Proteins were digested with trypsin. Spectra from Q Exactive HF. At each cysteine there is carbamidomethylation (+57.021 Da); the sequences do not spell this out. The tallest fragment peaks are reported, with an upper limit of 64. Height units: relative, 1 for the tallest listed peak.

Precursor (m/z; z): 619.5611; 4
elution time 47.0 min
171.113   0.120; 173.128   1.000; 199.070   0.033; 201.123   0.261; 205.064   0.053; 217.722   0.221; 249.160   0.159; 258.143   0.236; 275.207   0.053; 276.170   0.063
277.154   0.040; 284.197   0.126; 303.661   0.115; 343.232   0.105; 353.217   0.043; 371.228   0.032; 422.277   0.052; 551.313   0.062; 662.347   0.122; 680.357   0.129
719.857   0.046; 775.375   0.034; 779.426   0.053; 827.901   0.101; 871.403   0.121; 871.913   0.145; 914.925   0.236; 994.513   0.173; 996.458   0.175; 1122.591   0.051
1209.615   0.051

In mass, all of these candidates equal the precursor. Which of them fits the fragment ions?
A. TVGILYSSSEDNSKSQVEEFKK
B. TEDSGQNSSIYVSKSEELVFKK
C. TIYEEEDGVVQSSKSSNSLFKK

Final answer: A, TVGILYSSSEDNSKSQVEEFKK.

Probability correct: 99%
What each peak is:
275.207 → y2+ +KK
422.277 → y3+ +F
551.313 → y4+ +E
680.357 → y5+ +E
779.426 → y6+ +V
994.513 → y8+ +SQ
662.347 → y11++ +NSK
719.857 → y12++ +D
827.901 → y14++ +SE
871.403 → y15++ +S
914.925 → y16++ +S
996.458 → y17++ +Y
201.123 → b2+ +TV
258.143 → b3+ +G
371.228 → b4+ +I
775.375 → y13-H2O++
353.217 → b4-H2O+
173.128 → a2+
343.232 → a4+
171.113 → int. GI
249.160 → int. LY-CO
276.170 → int. FK
277.154 → int. LY
284.197 → int. GIL
871.913 → y15++ isotope